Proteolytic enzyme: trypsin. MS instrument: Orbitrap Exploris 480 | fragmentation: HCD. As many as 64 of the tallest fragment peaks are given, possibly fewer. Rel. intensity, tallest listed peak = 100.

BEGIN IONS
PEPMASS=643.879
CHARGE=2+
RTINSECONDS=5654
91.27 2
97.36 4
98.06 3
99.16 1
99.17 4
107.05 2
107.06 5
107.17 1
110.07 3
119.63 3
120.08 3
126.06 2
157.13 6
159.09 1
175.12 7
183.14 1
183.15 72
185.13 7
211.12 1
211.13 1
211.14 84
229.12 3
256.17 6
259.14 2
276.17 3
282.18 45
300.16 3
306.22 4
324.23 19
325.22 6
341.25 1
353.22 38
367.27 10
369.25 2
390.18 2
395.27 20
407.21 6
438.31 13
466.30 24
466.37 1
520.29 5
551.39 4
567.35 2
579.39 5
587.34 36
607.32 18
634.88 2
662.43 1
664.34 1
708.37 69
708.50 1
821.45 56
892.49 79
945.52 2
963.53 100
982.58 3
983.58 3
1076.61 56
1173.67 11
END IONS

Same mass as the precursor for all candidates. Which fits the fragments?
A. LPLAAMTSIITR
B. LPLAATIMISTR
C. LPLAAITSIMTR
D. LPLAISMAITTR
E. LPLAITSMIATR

C; LPLAAITSIMTR.

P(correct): 99%
Fragment matches: 175.12 -> y(1), 276.17 -> y(2), 407.21 -> y(3), 520.29 -> y(4), 607.32 -> y(5), 708.37 -> y(6), 821.45 -> y(7), 892.49 -> y(8), 963.53 -> y(9), 1076.61 -> y(10), 1173.67 -> y(11), 587.34 -> y(11)²⁺, 211.14 -> b(2), 324.23 -> b(3), 395.27 -> b(4), 466.30 -> b(5), 579.39 -> b(6), 259.14 -> y(2)-NH3, 390.18 -> y(3)-NH3, 945.52 -> y(9)-H2O, 306.22 -> b(3)-H2O, 662.43 -> b(7)-H2O, 183.15 -> a(2), 367.27 -> a(4), 438.31 -> a(5), 551.39 -> a(6), 634.88 -> precursor-H2O²⁺, 157.13 -> LA-CO internal, 185.13 -> LA internal, 256.17 -> LAA internal, 282.18 -> PLA internal, 353.22 -> PLAA internal, 369.25 -> LAAI internal, 567.35 -> PLAAIT internal